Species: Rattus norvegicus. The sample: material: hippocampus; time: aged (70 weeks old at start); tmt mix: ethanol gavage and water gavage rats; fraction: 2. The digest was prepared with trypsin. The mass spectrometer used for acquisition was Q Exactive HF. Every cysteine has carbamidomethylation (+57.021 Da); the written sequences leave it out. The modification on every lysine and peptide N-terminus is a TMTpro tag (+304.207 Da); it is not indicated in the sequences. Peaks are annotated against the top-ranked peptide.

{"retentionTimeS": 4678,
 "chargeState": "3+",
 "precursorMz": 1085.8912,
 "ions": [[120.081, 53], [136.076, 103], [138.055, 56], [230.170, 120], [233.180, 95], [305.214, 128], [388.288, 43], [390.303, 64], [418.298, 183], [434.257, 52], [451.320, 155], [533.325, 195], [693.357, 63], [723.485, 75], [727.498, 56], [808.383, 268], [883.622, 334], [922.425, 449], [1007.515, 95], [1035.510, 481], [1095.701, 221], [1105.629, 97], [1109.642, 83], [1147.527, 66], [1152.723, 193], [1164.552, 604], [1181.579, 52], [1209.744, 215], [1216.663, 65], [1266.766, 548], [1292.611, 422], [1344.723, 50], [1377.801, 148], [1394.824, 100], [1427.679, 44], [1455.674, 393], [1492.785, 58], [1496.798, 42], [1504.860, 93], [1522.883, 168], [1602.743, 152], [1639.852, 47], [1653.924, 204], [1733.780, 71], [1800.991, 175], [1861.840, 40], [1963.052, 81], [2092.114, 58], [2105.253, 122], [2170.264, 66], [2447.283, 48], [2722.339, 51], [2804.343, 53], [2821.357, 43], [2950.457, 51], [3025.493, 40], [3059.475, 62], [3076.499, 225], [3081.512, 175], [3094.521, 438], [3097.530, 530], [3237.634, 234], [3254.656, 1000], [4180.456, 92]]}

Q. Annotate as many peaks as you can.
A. 120.081: imm. F; 136.076: imm. Y; 305.214: cleaved tag; 390.303: a1; 418.298: b1; 451.320: y1; 533.325: b2; 693.357: b3; 808.383: b4; 883.622: y2; 922.425: b5; 1007.515: a6; 1035.510: b6; 1095.701: y4; 1147.527: b7-NH3; 1152.723: y5; 1164.552: b7; 1209.744: y6; 1266.766: y7; 1292.611: b8; 1377.801: y8-NH3; 1394.824: y8; 1427.679: a9; 1455.674: b9; 1504.860: y9-H2O; 1522.883: y9; 1602.743: b10; 1653.924: y10; 1733.780: b11; 1800.991: y11; 1861.840: b12; 2092.114: y13; 2821.357: y19-NH3

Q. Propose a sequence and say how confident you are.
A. IDCDNLEQYFMQQGGGPDKK
Confidence: secure

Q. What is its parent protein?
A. ATP-dependent RNA helicase DDX1 (Ddx1, Q641Y8), residues 517 to 536.

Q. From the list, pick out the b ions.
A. b1, b2, b3, b4, b5, b6, b7, b8, b9, b10, b11 and b12.

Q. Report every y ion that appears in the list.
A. y1, y2, y4, y5, y6, y7, y8, y9, y10, y11 and y13.

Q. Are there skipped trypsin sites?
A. Cleavage did not occur after K19; the total is 1.